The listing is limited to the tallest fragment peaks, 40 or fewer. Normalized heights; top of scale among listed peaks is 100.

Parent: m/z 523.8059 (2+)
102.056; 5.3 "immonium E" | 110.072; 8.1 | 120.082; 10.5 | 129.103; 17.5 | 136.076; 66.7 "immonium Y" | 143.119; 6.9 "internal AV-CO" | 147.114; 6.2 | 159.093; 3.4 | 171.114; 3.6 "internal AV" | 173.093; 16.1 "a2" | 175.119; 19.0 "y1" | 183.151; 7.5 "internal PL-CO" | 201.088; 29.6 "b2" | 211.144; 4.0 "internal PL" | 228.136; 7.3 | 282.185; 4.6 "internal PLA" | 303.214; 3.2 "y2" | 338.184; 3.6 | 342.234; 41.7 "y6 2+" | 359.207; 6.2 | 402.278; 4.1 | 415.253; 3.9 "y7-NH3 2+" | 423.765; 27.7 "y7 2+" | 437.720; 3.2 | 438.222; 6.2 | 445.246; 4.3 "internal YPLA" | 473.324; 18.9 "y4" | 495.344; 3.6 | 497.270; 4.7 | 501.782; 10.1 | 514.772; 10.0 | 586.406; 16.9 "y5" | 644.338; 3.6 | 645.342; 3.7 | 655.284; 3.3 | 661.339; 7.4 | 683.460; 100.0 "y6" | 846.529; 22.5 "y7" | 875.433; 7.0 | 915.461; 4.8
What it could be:
  AEYPLAVKR: almost certain
Modifications: none; Mass error: +5.0 ppm; Explained intensity: 75%; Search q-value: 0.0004; Measured neutral mass: 1045.597 Da; Order taken from the database: A1-E2, A6-V7

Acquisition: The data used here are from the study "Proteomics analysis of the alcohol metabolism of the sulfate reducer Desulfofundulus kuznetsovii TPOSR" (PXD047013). organism=Desulfofundulus sp. TPOSR. The sample: strain: TPOSR (DSM 110707); genome: GCF_011393055.1; material: cells; treatment: lactate (20 mM) as electron donor; time: mid-exponential phase. The enzyme used for digestion was trypsin. The measurements used Orbitrap Exploris 480 as the mass spectrometer and HCD for fragmentation.